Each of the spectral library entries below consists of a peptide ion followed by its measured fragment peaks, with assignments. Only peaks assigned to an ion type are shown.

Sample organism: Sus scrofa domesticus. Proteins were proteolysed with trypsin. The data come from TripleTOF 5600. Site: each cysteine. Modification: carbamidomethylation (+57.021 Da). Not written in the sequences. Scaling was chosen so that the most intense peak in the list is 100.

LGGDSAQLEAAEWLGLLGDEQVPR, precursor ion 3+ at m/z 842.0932
159.091(8%) "immonium W",
255.147(12%) "y2-NH3",
272.172(59%) "y2",
499.293(24%) "y4",
628.345(39%) "y5",
742.368(23%) "b8",
743.357(19%) "y6",
800.391(100%) "y7",
871.406(27%) "b9",
913.486(19%) "y8",
1013.483(19%) "b11",
1026.551(23%) "y9",
1083.574(51%) "y10",
1142.536(27%) "b12",
1196.662(13%) "y11"
Estimated confidence: confident

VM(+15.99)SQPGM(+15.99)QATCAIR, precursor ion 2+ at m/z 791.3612
247.114(34%) "b2",
334.146(16%) "b3",
359.246(8%) "y3",
444.192(24%) "b4-H2O",
462.198(19%) "b4",
519.267(5%) "y4",
560.767(19%) "y10^2",
620.323(17%) "y5",
691.347(5%) "y6",
819.425(10%) "y7",
959.481(9%) "y9-CH4SO",
1023.454(5%) "y9",
1056.529(60%) "y10-CH4SO",
1120.523(100%) "y10",
1248.589(3%) "y11",
1335.609(14%) "y12",
1407.620(3%) "b13"
Estimated confidence: confident

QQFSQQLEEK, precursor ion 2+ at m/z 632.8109
120.081(10%) "immonium F",
129.103(8%) "y1-H2O",
216.098(10%) "internal SQ",
239.114(14%) "b2-H2O",
240.098(33%) "b2-NH3",
257.125(12%) "b2",
276.157(12%) "y2",
363.164(8%) "internal QFS",
386.183(6%) "b3-H2O",
387.183(18%) "y3-H2O",
405.202(15%) "y3",
474.195(6%) "b4-NH3",
491.220(8%) "b4",
518.290(17%) "y4",
602.258(14%) "b5-NH3",
623.805(100%) "precursor-H2O^2",
629.321(10%) "y5-NH3",
646.339(24%) "y5",
729.331(10%) "b6-H2O",
730.316(8%) "b6-NH3",
757.367(14%) "y6-NH3",
774.404(12%) "y6",
843.416(13%) "b7-NH3",
861.431(59%) "y7",
990.481(6%) "y8-H2O",
991.456(4%) "y8-NH3",
1008.494(80%) "y8",
1100.500(8%) "b9-H2O"
Estimated confidence: confident

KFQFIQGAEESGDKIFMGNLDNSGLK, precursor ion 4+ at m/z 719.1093
102.055(9%) "immonium E",
120.081(18%) "immonium F",
129.101(19%) "y1-H2O",
276.134(18%) "internal FQ",
389.217(12%) "internal QFI",
414.237(9%) "internal GDKI",
501.268(25%) "y5-NH3",
518.294(44%) "y5",
523.299(10%) "a4",
551.294(41%) "b4",
633.319(100%) "y6",
636.383(12%) "a5",
664.381(69%) "b5",
746.401(45%) "y7",
792.438(32%) "b6",
849.463(51%) "b7",
860.444(25%) "y8",
900.435(22%) "y9-NH3",
903.468(11%) "b8-NH3",
903.943(10%) "y17-H2O^2",
904.433(15%) "y17-NH3^2",
917.466(80%) "y9",
920.497(47%) "b8",
1032.488(12%) "y20-H2O^2",
1048.505(44%) "y10",
1064.502(14%) "b19^2",
1178.558(26%) "b21^2",
1195.586(54%) "y11",
1308.654(21%) "y12",
1437.661(10%) "b13",
1608.800(14%) "y15",
1678.836(20%) "b15",
1695.833(25%) "y16",
1824.893(38%) "y17",
1935.895(13%) "y18-H2O",
1953.921(32%) "y18",
2081.986(19%) "y20"
Estimated confidence: confident